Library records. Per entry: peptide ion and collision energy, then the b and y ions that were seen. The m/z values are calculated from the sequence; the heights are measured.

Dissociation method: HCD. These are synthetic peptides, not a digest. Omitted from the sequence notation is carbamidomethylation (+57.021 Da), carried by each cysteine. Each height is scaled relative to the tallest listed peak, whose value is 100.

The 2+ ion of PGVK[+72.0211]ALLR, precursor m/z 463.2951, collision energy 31
155.081  62 (b2)
175.119  65 (y1)
254.150  21 (b3)
263.155  4 (b5^2)
288.203  16 (y2)
336.724  7 (y5^2)
376.239  4 (b7^2)
386.258  10 (y6^2)
401.287  9 (y3)
414.769  1 (y7^2)
454.266  35 (b4)
472.324  48 (y4)
525.303  15 (b5)
638.387  14 (b6)
672.440  73 (y5)
751.471  1 (b7)
771.509  23 (y6)
828.530  100 (y7)

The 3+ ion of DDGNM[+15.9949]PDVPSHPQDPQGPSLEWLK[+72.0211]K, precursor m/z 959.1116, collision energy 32
147.113  25 (y1)
231.061  29 (b2)
288.083  23 (b3)
347.229  50 (y2)
402.126  56 (b4)
460.313  27 (y3)
536.805  14 (y8^2)
549.161  85 (b5)
565.316  5 (y9^2)
591.230  1 (b11^2)
629.346  8 (y10^2)
646.392  21 (y4)
677.872  17 (y11^2)
775.435  14 (y5)
847.941  22 (y14^2)
860.309  5 (b8)
888.519  6 (y6)
902.366  2 (b17^2)
916.471  15 (y15^2)
959.987  100 (y16^2)
975.551  4 (y7)
1008.513  76 (y17^2)
1058.047  42 (y18^2)
1072.604  21 (y8)
1115.561  8 (y19^2)
1129.625  31 (y9)
1164.087  92 (y20^2)
1181.453  1 (b11)
1257.684  1 (y10)
1294.626  5 (y22^2)
1354.737  48 (y11)
1380.650  1 (y24^2)
1469.763  6 (y12)
1521.591  1 (b14)
1597.822  1 (y13)
1694.875  23 (y14)

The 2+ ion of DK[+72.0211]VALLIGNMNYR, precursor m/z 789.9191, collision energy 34
175.119  100 (y1)
316.150  11 (b2)
338.182  52 (y2)
486.256  66 (b4)
599.340  46 (b5)
712.424  8 (b6)
1164.619  89 (y10)
1263.688  11 (y11)

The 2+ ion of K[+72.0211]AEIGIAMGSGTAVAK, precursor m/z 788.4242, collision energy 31
147.113  8 (y1)
218.150  12 (y2)
272.160  60 (b2)
317.218  6 (y3)
388.255  8 (y4)
401.203  100 (b3)
443.739  1 (b8^2)
472.250  1 (b9^2)
489.303  5 (y5)
514.287  10 (b4)
544.276  4 (b11^2)
546.325  7 (y6)
571.309  8 (b5)
594.800  1 (b12^2)
633.357  5 (y7)
684.393  7 (b6)
688.366  1 (y15^2)
690.378  23 (y8)
755.430  3 (b7)
821.419  19 (y9)
886.470  1 (b8)
892.456  43 (y10)
943.492  1 (b9)
1005.540  13 (y11)
1030.524  1 (b10)
1062.561  52 (y12)
1087.545  1 (b11)
1175.645  16 (y13)
1188.593  1 (b12)
1259.630  1 (b13)
1304.688  12 (y14)
1358.698  1 (b14)
1375.725  4 (y15)

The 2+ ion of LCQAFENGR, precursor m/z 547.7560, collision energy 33
175.119  10 (y1)
232.140  5 (y2)
274.122  32 (b2)
311.651  2 (y5^2)
346.183  19 (y3)
473.218  3 (b4)
475.226  24 (y4)
491.214  9 (y8^2)
622.294  51 (y5)
693.331  80 (y6)
821.390  100 (y7)
981.421  17 (y8)

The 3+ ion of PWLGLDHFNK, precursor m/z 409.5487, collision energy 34
147.113  64 (y1)
261.156  46 (y2)
273.145  7 (y4^2)
284.139  100 (b2)
330.659  7 (y5^2)
387.201  9 (y6^2)
397.223  15 (b3)
408.224  65 (y3)
410.211  39 (b7^2)
415.711  23 (y7^2)
454.245  23 (b4)
472.253  9 (y8^2)
545.283  55 (y4)
660.310  28 (y5)
682.356  11 (b6)
830.416  84 (y7)
943.500  33 (y8)

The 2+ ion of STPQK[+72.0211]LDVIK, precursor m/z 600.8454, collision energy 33
147.113  66 (y1)
189.087  8 (b2)
260.197  7 (y2)
359.265  4 (y3)
414.198  11 (b4)
474.292  100 (y4)
506.806  47 (y8^2)
614.314  17 (b5)
727.398  24 (b6)
787.492  13 (y6)
915.551  8 (y7)
941.494  5 (b8)
1012.604  27 (y8)

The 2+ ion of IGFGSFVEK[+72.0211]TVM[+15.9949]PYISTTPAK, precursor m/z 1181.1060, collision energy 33
147.113  22 (y1)
171.113  8 (b2)
218.150  14 (y2)
315.203  100 (y3)
318.181  5 (b3)
375.203  8 (b4)
416.250  31 (y4)
462.235  11 (b5)
517.298  6 (y5)
604.330  76 (y6)
609.303  7 (b6)
717.414  23 (y7)
827.424  6 (y14^2)
880.477  6 (y8)
977.530  100 (y9)
1037.530  6 (b9)
1124.564  27 (y20^2)
1124.566  27 (y10)
1223.634  12 (y11)
1324.682  29 (y12)
1524.798  13 (y13)
1653.840  12 (y14)
1752.909  7 (y15)

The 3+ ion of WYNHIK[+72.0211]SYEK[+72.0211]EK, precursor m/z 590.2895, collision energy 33
147.113  24 (y1)
276.155  17 (y2)
350.150  3 (b2)
384.692  3 (y5^2)
476.271  43 (y3)
528.266  12 (y7^2)
584.808  4 (y8^2)
601.252  8 (b4)
605.314  42 (y4)
653.338  43 (y9^2)
710.359  31 (y10^2)
714.336  33 (b5)
768.377  38 (y5)
791.891  44 (y11^2)
811.878  3 (b11^2)
855.409  100 (y6)
1055.526  91 (y7)
1168.610  41 (y8)
1293.590  5 (b9)
1305.668  5 (y9)

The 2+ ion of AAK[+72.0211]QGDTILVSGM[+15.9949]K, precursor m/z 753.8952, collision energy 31
143.081  11 (b2)
147.113  33 (y1)
294.148  9 (y2)
343.198  100 (b3)
351.170  17 (y3)
438.202  62 (y4)
471.256  6 (b4)
528.278  3 (b5)
535.298  1 (b10^2)
537.270  24 (y5)
643.305  2 (b6)
650.354  22 (y6)
682.858  5 (y12^2)
744.352  2 (b7)
763.438  7 (y7)
857.436  6 (b8)
864.486  10 (y8)
970.520  2 (b9)
979.513  6 (y9)
1036.534  52 (y10)
1156.621  1 (b11)
1164.593  24 (y11)
1360.678  1 (b13)
1364.709  1 (y12)

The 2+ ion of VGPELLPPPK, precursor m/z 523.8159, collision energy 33
147.113  17 (y1)
157.097  7 (b2)
244.166  16 (y2)
254.150  2 (b3)
341.218  29 (y3)
383.193  2 (b4)
438.271  100 (y4)
445.771  57 (y8^2)
474.282  3 (y9^2)
496.277  2 (b5)
551.355  18 (y5)
609.361  2 (b6)
664.439  20 (y6)
706.413  2 (b7)
793.482  17 (y7)
803.466  2 (b8)
890.535  8 (y8)
947.556  14 (y9)

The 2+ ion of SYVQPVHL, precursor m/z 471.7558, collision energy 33
132.102  1 (y1)
233.145  1 (y4^2)
251.103  66 (b2)
269.161  100 (y2)
350.171  6 (b3)
368.229  11 (y3)
465.282  83 (y4)
593.341  4 (y5)
692.409  23 (y6)
855.472  1 (y7)

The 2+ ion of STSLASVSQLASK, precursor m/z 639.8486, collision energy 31
147.113  26 (y1)
189.087  39 (b2)
234.145  23 (y2)
276.119  31 (b3)
305.182  23 (y3)
317.182  1 (y6^2)
389.203  12 (b4)
410.232  1 (y8^2)
418.266  17 (y4)
460.240  9 (b5)
546.325  15 (y5)
633.357  58 (y6)
732.425  26 (y7)
733.373  2 (b8)
819.457  100 (y8)
890.494  99 (y9)
1003.578  20 (y10)
1090.610  25 (y11)
1132.584  1 (b12)
1191.658  1 (y12)

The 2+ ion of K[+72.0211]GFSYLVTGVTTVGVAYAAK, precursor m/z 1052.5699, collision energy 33
147.113  29 (y1)
218.150  17 (y2)
258.145  77 (b2)
289.187  27 (y3)
405.213  100 (b3)
452.250  46 (y4)
492.245  16 (b4)
523.287  55 (y5)
679.377  74 (y7)
879.493  20 (y9)
1136.631  27 (y12)
1237.679  31 (y13)
1336.747  34 (y14)